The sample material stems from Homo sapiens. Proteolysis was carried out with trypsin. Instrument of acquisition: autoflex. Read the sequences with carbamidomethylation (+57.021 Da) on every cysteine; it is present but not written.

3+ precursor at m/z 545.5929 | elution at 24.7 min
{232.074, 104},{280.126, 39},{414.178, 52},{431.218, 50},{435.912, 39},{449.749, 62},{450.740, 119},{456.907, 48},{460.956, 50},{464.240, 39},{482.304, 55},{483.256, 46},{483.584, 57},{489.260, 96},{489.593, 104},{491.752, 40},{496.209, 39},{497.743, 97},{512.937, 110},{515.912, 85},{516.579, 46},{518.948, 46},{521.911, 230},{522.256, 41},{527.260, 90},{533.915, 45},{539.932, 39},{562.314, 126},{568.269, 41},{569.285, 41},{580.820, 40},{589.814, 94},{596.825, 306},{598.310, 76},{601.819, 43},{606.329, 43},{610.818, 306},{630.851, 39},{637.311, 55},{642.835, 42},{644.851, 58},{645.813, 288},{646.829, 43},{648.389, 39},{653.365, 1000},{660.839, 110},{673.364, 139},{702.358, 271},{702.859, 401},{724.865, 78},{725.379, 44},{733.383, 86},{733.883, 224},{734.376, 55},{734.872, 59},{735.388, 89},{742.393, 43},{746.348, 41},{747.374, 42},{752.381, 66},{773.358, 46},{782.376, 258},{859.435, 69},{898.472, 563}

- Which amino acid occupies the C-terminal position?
  Lysine, i.e. K.

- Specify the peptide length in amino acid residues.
  A total of 13 residues.

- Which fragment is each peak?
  [(232.074, "b2"), (414.178, "b4-H3PO4"), (482.304, "int KPQK"), (512.937, "precursor-H3PO4 3+"), (527.260, "y4-H2O"), (562.314, "y9 2+"), (596.825, "y10-H3PO4 2+"), (645.813, "y10 2+"), (653.365, "y11-H3PO4 2+"), (673.364, "y5"), (702.358, "y11 2+"), (702.859, "y11 2+ iso1"), (733.383, "y12-H3PO4 2+"), (773.358, "y12-H2O 2+"), (782.376, "y12 2+"), (898.472, "y7")]

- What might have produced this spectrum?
  1) ACIS[+79.9663]PKPQKPWDK | 99%

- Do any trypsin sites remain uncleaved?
  No.

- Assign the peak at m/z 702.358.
  m/z 702.358 is assigned as y11 2+, that is, the last 11 residues (ISPKPQKPWDK), charge 2+.

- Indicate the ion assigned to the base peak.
  The ion at m/z 653.365 is y11-H3PO4 2+, corresponding to the last 11 residues (ISPKPQKPWDK), charge 2+ after loss of phosphoric acid.